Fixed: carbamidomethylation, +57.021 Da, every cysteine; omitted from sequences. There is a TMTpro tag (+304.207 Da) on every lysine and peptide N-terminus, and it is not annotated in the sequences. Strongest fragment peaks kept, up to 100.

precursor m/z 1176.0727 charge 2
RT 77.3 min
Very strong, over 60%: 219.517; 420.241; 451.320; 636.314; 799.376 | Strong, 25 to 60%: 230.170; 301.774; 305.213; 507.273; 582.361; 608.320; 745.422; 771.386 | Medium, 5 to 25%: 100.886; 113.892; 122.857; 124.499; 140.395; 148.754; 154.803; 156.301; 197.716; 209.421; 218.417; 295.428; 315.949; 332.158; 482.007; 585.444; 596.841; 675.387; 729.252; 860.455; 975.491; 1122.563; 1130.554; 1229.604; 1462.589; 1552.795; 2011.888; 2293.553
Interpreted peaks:
305.213,tag ion
332.158,internal PSF
420.241,b1
451.320,y1
507.273,b2
582.361,y2
608.320,a3
636.314,b3
745.422,y3
771.386,a4
799.376,b4
860.455,y4
975.491,y5
1122.563,y6
1130.554,b7
1229.604,b8
1552.795,y10
Top hit: DSEYPSFVFDDYMK
Assignment confidence: 99%
Other possibilities: none found
Modified residues: only the fixed ones; Error: -0.7 ppm; Share of listed intensity explained: 61%; Cleavages seen: 11 of 13; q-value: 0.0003; Order not shown by the fragments: P5-F7

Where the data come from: Species: Arabidopsis thaliana. Recorded for this sample: material: seedlings; medium: MS solid medium. enzyme=trypsin. Setup: Q Exactive HF, HCD.